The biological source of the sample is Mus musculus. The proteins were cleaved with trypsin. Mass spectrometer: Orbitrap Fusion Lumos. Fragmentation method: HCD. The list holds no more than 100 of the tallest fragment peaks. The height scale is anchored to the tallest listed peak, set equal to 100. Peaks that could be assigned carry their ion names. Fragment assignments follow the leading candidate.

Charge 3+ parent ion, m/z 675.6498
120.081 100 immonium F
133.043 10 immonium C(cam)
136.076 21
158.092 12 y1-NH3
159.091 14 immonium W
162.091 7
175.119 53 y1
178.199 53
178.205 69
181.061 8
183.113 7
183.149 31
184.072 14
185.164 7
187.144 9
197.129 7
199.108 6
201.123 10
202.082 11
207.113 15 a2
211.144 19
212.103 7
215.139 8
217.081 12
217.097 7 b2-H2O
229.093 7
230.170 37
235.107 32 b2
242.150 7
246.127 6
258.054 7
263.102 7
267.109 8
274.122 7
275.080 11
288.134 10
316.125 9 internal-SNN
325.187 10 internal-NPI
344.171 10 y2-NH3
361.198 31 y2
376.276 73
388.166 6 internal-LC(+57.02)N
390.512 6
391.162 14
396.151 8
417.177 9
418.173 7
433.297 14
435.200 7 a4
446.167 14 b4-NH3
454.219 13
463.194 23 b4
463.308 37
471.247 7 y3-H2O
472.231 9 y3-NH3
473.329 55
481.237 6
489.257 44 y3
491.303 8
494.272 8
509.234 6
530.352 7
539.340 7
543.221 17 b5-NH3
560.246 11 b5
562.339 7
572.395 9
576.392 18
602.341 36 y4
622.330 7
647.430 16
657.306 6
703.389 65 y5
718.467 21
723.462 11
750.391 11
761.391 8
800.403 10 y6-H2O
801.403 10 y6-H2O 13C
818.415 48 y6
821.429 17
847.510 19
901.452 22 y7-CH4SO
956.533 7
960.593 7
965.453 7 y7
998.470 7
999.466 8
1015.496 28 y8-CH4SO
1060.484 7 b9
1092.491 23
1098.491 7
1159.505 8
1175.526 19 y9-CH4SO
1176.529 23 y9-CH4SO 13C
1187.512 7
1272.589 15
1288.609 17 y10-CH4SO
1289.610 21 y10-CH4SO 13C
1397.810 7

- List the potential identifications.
  FSNNPILC(+57.02)NM(+15.99)DTIQWR, probability 0.99